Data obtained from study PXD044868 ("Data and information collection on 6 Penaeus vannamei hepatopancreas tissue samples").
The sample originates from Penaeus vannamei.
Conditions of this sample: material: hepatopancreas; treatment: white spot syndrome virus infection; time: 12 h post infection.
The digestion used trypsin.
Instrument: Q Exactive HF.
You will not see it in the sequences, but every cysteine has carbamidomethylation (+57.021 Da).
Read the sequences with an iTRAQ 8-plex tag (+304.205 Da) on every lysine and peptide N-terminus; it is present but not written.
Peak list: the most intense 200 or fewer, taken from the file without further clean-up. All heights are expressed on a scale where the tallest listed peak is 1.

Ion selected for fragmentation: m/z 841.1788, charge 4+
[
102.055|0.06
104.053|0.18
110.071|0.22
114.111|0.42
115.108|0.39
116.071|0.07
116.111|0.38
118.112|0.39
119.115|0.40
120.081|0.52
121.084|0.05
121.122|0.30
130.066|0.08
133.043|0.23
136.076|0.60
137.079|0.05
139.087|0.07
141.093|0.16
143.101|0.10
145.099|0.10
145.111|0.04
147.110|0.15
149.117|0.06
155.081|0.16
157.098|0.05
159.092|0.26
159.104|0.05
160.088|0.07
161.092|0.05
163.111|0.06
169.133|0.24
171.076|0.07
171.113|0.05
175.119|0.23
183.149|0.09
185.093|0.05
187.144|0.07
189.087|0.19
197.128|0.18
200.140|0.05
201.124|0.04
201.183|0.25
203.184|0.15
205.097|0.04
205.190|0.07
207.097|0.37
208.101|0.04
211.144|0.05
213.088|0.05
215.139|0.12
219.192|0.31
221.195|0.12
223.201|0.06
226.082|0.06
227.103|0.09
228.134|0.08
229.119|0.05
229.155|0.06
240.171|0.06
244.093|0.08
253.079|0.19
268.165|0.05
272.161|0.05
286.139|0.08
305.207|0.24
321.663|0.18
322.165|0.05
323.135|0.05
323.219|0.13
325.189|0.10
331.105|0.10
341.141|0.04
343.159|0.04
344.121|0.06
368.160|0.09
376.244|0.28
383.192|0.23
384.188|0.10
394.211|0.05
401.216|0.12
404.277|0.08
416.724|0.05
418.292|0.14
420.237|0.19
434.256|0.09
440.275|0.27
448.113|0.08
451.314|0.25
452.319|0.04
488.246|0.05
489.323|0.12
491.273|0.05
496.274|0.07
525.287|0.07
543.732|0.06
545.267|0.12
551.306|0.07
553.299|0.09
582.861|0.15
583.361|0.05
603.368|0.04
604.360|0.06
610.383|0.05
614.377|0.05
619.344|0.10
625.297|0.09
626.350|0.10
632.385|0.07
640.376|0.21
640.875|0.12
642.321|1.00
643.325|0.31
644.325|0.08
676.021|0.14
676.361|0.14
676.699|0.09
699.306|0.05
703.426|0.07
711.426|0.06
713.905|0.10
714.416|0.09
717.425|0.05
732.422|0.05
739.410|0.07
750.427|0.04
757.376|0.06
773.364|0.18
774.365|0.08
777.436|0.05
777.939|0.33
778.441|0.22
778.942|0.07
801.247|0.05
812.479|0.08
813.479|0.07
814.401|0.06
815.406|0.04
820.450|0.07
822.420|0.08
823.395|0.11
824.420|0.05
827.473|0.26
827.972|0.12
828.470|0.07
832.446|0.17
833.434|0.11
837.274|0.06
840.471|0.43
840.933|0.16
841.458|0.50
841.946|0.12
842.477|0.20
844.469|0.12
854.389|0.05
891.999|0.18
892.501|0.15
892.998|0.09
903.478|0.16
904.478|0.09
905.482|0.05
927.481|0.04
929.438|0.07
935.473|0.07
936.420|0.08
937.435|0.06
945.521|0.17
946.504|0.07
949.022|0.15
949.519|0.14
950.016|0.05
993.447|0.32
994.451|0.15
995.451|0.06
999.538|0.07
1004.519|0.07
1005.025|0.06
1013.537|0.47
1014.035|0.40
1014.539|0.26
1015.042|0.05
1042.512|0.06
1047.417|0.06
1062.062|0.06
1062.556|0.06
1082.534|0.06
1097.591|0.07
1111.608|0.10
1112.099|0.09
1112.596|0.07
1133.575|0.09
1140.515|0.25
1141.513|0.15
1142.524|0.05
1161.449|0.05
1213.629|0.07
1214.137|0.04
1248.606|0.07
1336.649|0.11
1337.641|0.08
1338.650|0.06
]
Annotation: 175.119 -> y1; 401.216 -> y3; 488.246 -> y4; 545.267 -> y5; 642.321 -> y6; 321.663 -> y6^2+; 773.364 -> y7; 936.420 -> y8; 993.447 -> y9; 1140.515 -> y10; 1336.649 -> y12; 420.237 -> b1; 491.273 -> b2; 619.344 -> b3; 732.422 -> b4; 582.861 -> b5^2+; 640.376 -> b6^2+; 713.905 -> b7^2+; 777.939 -> b8^2+; 827.473 -> b9^2+; 891.999 -> b10^2+; 949.022 -> b11^2+; 1013.537 -> b12^2+; 1062.062 -> b13^2+; 1111.608 -> b14^2+; 1213.629 -> b16^2+; 384.188 -> y3-NH3; 625.297 -> y6-NH3; 714.416 -> b4-H2O; 1004.519 -> b12-H2O^2+; 343.159 -> internal-VEN; 368.160 -> internal-FGY; 102.055 -> immonium E; 104.053 -> immonium M; 136.076 -> immonium Y; 114.111 -> tag reporter; 115.108 -> tag reporter; 116.111 -> tag reporter; 118.112 -> tag reporter; 119.115 -> tag reporter; 121.122 -> tag reporter; 137.079 -> immonium Y isotope; 322.165 -> y6^2+ isotope; 583.361 -> b5^2+ isotope; 640.875 -> b6^2+ isotope; 643.325 -> y6 isotope; 644.325 -> y6 2nd isotope; 774.365 -> y7 isotope; 778.441 -> b8^2+ isotope; 778.942 -> b8^2+ 2nd isotope; 827.972 -> b9^2+ isotope; 828.470 -> b9^2+ 2nd isotope; 892.501 -> b10^2+ isotope; 892.998 -> b10^2+ 2nd isotope; 949.519 -> b11^2+ isotope; 950.016 -> b11^2+ 2nd isotope; 994.451 -> y9 isotope; 995.451 -> y9 2nd isotope; 1005.025 -> b12-H2O^2+ isotope; 1014.035 -> b12^2+ isotope; 1014.539 -> b12^2+ 2nd isotope; 1015.042 -> b12^2+ 3rd isotope; 1062.556 -> b13^2+ isotope; 1141.513 -> y10 isotope; 1142.524 -> y10 2nd isotope; 1214.137 -> b16^2+ isotope
Candidate: DAQIKDFQVENEPVFGYMPGSPER 99%
Bond coverage: 22 of 23
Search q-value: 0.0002
Source protein: Multifunctional fusion protein (P5CDh, A0A3Q9QX36)
Order not shown by the fragments: P22-E23